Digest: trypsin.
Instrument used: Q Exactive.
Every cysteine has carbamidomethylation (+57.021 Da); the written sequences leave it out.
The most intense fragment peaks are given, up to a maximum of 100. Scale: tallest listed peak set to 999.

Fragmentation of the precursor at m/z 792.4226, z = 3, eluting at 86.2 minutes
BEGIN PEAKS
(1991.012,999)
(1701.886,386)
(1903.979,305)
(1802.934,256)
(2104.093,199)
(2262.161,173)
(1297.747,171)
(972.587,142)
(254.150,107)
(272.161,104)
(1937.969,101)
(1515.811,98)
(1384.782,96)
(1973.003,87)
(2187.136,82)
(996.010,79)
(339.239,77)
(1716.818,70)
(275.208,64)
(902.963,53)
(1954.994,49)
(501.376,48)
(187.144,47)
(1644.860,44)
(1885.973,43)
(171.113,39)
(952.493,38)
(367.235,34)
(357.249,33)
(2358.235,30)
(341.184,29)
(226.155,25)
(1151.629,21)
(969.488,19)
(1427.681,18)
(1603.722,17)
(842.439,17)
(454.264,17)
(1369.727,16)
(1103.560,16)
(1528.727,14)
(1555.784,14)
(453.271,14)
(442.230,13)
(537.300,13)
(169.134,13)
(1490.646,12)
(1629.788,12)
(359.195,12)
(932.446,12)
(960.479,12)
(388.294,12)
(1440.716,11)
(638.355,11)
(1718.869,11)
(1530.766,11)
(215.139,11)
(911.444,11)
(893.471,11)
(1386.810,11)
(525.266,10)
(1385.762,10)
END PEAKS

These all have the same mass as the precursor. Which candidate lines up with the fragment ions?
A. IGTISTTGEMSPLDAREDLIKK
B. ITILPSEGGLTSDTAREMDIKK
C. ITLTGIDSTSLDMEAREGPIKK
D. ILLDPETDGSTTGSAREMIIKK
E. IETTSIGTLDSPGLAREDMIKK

A
Compare the matched b and y ions: 18 for A, 4 for B, 4 for C, 4 for D and 3 for E.

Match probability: 0.99
Assignments: 171.113 [b2]; 187.144 [int. TI-CO]; 215.139 [int. TI]; 254.150 [b3-H2O]; 272.161 [b3]; 275.208 [y2]; 359.195 [int. GTIS]; 367.235 [b4-H2O]; 388.294 [y3]; 454.264 [b5-H2O]; 501.376 [y4]; 952.493 [y17 2+]; 972.587 [y8]; 996.010 [y18 2+]; 1297.747 [y11]; 1384.782 [y12]; 1515.811 [y13]; 1644.860 [y14]; 1701.886 [y15]; 1802.934 [y16]; 1885.973 [y17-H2O]; 1903.979 [y17]; 1973.003 [y18-H2O]; 1991.012 [y18]; 2104.093 [y19]; 2187.136 [y20-H2O]; 2262.161 [y21]